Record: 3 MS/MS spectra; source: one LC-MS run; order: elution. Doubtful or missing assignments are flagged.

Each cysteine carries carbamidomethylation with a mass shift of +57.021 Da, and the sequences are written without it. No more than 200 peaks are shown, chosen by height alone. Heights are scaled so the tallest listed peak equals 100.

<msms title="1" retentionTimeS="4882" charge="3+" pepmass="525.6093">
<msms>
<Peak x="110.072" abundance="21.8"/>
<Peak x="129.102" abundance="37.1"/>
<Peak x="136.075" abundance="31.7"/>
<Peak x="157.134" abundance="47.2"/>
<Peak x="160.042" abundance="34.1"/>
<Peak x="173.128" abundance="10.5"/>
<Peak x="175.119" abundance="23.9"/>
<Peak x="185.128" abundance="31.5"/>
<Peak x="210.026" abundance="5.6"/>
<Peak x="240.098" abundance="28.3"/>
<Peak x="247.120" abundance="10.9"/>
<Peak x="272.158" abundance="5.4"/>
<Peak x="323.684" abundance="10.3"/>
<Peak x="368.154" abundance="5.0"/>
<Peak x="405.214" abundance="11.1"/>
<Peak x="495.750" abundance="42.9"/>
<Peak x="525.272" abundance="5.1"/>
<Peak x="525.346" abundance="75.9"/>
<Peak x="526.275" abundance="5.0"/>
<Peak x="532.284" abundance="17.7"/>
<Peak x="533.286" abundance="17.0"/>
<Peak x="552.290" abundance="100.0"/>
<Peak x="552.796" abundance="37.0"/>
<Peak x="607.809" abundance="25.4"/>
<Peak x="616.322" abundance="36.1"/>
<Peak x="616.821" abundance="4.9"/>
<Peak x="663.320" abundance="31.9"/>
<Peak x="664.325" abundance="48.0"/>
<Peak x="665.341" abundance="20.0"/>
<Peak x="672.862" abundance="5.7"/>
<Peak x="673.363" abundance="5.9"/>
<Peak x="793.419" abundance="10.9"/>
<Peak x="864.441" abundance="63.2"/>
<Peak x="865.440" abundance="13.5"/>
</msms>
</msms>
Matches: {"ETLQLTQDSVRER": "high"}
Annotated peaks:
175.119 y1
323.684 y5^2
495.750 y8^2
552.290 y9^2
616.322 y10^2
672.862 y11^2
607.809 y10-NH3^2
552.796 y9^2 iso1
616.821 y10^2 iso1
673.363 y11^2 iso1

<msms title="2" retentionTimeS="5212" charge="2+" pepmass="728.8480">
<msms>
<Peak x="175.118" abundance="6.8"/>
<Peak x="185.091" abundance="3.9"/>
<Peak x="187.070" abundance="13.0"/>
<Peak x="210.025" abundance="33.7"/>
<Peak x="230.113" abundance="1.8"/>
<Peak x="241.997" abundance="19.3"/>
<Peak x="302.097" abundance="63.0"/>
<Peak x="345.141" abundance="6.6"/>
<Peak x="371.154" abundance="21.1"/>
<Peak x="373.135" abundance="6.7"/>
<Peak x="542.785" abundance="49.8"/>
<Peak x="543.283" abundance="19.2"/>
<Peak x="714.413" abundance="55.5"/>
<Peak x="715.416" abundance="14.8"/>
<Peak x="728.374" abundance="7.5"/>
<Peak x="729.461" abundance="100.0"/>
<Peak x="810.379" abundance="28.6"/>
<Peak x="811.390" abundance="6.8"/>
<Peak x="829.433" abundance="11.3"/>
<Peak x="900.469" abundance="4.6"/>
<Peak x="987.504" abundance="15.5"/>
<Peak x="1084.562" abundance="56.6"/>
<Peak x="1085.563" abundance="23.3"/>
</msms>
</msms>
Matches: not identified

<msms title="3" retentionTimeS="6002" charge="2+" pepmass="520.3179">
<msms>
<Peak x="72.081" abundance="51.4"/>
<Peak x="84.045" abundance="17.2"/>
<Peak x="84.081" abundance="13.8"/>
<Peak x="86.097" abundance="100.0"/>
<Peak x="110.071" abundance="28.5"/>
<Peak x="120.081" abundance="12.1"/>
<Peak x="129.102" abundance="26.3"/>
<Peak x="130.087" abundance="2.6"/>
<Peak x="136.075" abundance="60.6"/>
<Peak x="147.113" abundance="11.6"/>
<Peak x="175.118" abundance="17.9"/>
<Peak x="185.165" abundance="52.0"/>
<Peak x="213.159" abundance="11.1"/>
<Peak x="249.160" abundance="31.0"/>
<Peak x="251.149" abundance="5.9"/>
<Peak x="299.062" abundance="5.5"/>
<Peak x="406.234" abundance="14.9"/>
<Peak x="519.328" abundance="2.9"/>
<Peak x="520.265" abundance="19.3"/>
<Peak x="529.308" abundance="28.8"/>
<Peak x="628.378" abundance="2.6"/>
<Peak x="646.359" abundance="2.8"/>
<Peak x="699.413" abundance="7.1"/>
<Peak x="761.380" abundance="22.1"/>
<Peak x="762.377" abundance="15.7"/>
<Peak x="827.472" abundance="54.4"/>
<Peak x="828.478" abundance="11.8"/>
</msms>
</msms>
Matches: {"LVGAAVPSGLR": "fairly high"}
Annotated peaks:
175.118 y1
529.308 y5
628.378 y6
699.413 y7
827.472 y9
213.159 b2
185.165 a2
72.081 immonium V
86.097 immonium L/I
828.478 y9 iso1

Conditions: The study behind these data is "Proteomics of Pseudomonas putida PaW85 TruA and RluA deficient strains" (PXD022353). The sample was sourced from Pseudomonas putida KT2440. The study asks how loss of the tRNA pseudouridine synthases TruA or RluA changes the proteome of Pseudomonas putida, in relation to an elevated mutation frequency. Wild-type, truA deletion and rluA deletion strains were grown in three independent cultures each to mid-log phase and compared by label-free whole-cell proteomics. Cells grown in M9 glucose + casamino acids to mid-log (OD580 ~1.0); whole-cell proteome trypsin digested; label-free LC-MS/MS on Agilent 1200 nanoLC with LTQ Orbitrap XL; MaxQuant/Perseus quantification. Sample details: strain: PaW85 (KT2440 isogenic); material: whole cells; genotype: wild type; medium: M9 glucose + casamino acids; time: mid-log phase. Digestion: trypsin. Instrument of acquisition: LTQ Orbitrap XL.